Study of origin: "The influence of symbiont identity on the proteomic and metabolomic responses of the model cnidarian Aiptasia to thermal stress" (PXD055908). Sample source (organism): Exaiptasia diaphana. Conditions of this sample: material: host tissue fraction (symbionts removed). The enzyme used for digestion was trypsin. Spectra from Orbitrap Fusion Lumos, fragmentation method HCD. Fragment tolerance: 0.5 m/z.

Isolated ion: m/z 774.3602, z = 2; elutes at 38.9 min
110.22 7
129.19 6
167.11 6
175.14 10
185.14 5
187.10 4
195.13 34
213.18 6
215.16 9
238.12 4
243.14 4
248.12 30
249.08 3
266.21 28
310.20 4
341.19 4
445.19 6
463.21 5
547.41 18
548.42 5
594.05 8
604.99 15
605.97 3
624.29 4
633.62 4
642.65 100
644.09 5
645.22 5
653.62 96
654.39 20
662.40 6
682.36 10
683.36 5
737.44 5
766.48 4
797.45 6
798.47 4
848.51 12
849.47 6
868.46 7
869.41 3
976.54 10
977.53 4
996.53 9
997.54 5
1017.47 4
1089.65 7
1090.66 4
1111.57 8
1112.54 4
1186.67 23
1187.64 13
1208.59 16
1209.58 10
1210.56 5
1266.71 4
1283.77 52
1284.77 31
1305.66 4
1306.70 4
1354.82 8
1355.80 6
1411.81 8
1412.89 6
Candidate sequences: {"ELPPDQADYC(cam)IAR": 0.99}
Mods: carbamidomethylation on C10 | Precursor mass error: -1.8 ppm | Intensity explained: 34% | Bonds covered: 8 of 12 | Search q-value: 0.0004 | From protein: Uncharacterized protein (A0A913WUE9) | Protein positions: 840-852 | Residues the ladder does not order: E1-L2, Y9-A12
Labelled peaks: 653.62 (y11^2+), 547.41 (y9-H2O^2+), 1208.59 (y10), 604.99 (y10^2+), 848.51 (b8-H2O), 682.36 (y5), 175.14 (y1), 1209.58 (y10 13C), 996.53 (y8), 215.16 (a2), 1111.57 (y9), 868.46 (y7), 662.40 (b6-H2O), 797.45 (y6), 997.54 (y8 13C), 683.36 (y5 13C), 243.14 (b2), 1305.66 (y11), 1306.70 (y11 13C), 1112.54 (y9 13C), 341.19 (y3-H2O), 869.41 (y7 13C)